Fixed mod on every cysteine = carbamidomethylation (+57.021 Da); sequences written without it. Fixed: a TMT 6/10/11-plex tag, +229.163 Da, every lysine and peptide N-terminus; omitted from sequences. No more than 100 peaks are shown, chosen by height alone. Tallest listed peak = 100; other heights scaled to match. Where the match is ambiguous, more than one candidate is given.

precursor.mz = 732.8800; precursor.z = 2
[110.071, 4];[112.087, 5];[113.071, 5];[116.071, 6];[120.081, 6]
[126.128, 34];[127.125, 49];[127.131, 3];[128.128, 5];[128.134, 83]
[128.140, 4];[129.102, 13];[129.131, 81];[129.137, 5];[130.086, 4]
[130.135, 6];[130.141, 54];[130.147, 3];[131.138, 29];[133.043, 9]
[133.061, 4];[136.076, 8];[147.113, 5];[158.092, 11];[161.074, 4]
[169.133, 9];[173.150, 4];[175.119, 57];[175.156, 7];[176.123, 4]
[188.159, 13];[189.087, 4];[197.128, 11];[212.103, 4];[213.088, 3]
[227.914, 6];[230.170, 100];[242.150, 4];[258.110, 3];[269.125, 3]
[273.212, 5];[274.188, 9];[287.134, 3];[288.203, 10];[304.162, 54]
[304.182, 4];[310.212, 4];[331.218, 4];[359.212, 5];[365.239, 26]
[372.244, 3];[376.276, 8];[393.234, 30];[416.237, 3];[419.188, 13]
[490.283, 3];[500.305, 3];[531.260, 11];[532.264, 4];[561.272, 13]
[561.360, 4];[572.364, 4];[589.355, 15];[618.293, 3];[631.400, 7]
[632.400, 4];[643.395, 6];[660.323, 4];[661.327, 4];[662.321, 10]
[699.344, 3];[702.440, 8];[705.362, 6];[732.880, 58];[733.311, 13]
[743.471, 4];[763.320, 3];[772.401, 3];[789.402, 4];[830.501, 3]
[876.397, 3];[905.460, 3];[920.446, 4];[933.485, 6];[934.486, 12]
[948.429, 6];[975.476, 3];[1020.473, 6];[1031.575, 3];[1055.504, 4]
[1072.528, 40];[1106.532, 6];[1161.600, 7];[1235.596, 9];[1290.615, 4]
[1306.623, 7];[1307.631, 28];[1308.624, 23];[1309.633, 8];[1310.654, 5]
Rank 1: YPVIQTDDER
Estimated probability: 0.99
Not ruled out: none in contention
PTMs: only the fixed ones; Formula: C61[13C]4H102N15[15N]O22; Theoretical neutral mass: 1463.7459 Da; Explained intensity: 66%; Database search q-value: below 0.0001; Protein match: MARVEL domain-containing protein 2 (MARVELD2, Q8N4S9); Species: Homo sapiens; Precursor neutral mass: 1463.745 Da
Annotation: [(175.119, "y1"), (304.162, "y2"), (419.188, "y3"), (763.320, "y6"), (975.476, "y8"), (1072.528, "y9"), (393.234, "b1"), (490.283, "b2"), (589.355, "b3"), (702.440, "b4"), (830.501, "b5"), (1161.600, "b8"), (158.092, "y1-NH3"), (287.134, "y2-NH3"), (1055.504, "y9-NH3"), (365.239, "a1"), (561.360, "a3"), (732.880, "precursor(2+)"), (310.212, "int(PVI)"), (112.087, "R-NH3 immonium"), (136.076, "Y immonium"), (230.170, "intact tag"), (126.128, "tag reporter"), (127.125, "tag reporter"), (127.131, "tag reporter"), (128.128, "tag reporter"), (128.134, "tag reporter"), (128.140, "tag reporter"), (129.131, "tag reporter"), (129.137, "tag reporter"), (130.135, "tag reporter"), (130.141, "tag reporter"), (130.147, "tag reporter"), (131.138, "tag reporter"), (176.123, "y1+i")]

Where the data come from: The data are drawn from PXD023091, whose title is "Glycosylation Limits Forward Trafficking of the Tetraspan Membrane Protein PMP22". Taxon: Homo sapiens. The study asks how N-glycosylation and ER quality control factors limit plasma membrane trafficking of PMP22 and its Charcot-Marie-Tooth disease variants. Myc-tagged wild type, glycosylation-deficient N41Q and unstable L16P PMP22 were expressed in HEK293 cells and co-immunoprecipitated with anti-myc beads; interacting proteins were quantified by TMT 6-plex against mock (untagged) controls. Recorded for this sample: strain: HEK293; material: cell lysate; treatment: anti-myc co-immunoprecipitation (PMP22 bait); extract: anti-myc immunoprecipitate; method: TMT 6-plex, MudPIT LC-MS/MS. Proteins were proteolysed with trypsin. Dissociation method: HCD.